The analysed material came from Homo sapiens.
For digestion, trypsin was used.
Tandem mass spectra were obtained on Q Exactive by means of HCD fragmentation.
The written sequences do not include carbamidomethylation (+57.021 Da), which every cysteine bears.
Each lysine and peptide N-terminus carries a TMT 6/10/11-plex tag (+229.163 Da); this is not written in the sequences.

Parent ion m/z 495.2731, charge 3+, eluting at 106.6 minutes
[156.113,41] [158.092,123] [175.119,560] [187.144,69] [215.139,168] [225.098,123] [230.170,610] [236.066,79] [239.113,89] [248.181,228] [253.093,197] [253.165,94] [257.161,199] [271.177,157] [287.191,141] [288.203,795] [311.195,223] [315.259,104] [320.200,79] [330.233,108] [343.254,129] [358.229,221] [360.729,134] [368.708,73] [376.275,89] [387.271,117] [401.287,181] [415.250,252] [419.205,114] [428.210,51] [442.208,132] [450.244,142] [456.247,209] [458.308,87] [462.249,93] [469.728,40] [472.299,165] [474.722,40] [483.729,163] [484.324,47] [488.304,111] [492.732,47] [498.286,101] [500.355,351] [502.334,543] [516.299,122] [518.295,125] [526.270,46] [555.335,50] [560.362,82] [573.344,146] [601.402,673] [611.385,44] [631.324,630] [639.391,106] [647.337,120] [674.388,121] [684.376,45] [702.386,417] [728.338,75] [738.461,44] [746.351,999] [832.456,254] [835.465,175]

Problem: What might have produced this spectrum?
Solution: GAGTDDHTLIRV
How sure: very high

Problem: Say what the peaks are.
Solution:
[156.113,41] [unknown] [158.092,123] [unknown] [175.119,560] [unknown] [187.144,69] [unknown] [215.139,168] [unknown] [225.098,123] [unknown] [230.170,610] [whole tag] [236.066,79] [unknown] [239.113,89] [unknown] [248.181,228] [unknown] [253.093,197] [unknown] [253.165,94] [unknown] [257.161,199] [y2-NH3] [271.177,157] [unknown] [287.191,141] [b1] [288.203,795] [unknown] [311.195,223] [unknown] [315.259,104] [unknown] [320.200,79] [unknown] [330.233,108] [a2] [343.254,129] [unknown] [358.229,221] [b2] [360.729,134] [y6-H2O^2+] [368.708,73] [unknown] [376.275,89] [unknown] [387.271,117] [y3] [401.287,181] [unknown] [415.250,252] [b3] [419.205,114] [unknown] [428.210,51] [unknown] [442.208,132] [b7^2+] [450.244,142] [unknown] [456.247,209] [unknown] [458.308,87] [unknown] [462.249,93] [unknown] [469.728,40] [unknown] [472.299,165] [unknown] [474.722,40] [unknown] [483.729,163] [b8-H2O^2+] [484.324,47] [internal TLIR] [488.304,111] [a4] [492.732,47] [b8^2+] [498.286,101] [b4-H2O] [500.355,351] [y4] [502.334,543] [unknown] [516.299,122] [b4] [518.295,125] [unknown] [526.270,46] [unknown] [555.335,50] [unknown] [560.362,82] [unknown] [573.344,146] [unknown] [601.402,673] [y5] [611.385,44] [unknown] [631.324,630] [b5] [639.391,106] [unknown] [647.337,120] [unknown] [674.388,121] [unknown] [684.376,45] [unknown] [702.386,417] [unknown] [728.338,75] [b6-H2O] [738.461,44] [y6] [746.351,999] [b6] [832.456,254] [unknown] [835.465,175] [unknown]

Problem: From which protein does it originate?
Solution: Annexin A5 (ANXA5, P08758), residues 261 to 272.

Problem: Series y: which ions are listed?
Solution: y3, y4, y5 and y6.

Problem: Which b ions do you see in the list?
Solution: b1, b2, b3, b4, b5, b6, b7 and b8.